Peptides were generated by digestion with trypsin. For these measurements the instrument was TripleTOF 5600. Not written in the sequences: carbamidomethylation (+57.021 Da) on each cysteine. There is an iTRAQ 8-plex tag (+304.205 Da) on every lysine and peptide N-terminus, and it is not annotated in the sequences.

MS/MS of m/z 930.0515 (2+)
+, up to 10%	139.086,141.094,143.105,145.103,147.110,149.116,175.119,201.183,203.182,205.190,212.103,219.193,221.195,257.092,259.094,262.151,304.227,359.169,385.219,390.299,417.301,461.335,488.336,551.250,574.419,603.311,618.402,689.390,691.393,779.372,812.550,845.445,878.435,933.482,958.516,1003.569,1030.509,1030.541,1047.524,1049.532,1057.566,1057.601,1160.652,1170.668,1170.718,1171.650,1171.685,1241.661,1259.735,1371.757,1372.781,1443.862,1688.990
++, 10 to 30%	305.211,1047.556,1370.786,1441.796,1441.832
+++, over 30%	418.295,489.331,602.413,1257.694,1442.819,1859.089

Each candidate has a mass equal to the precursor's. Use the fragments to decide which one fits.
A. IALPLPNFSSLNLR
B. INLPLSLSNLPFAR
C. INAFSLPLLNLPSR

Answer: A
Counting the matched b and y ions gives 12 for A, 3 for B and 4 for C.

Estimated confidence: high
Identified fragments:
y1	175.119
int PN	212.103
intact tag	305.211
int PNF	359.169
y3-NH3	385.219
a1	390.299
b1	418.295
a2	461.335
b2	489.331
a3	574.419
b3	602.413
y6	689.390
b5	812.550
y8-NH3	933.482
y9-NH3	1030.541
y9	1047.556
y10	1160.652
b8	1170.718
y11	1257.694
y12	1370.786
y13	1441.832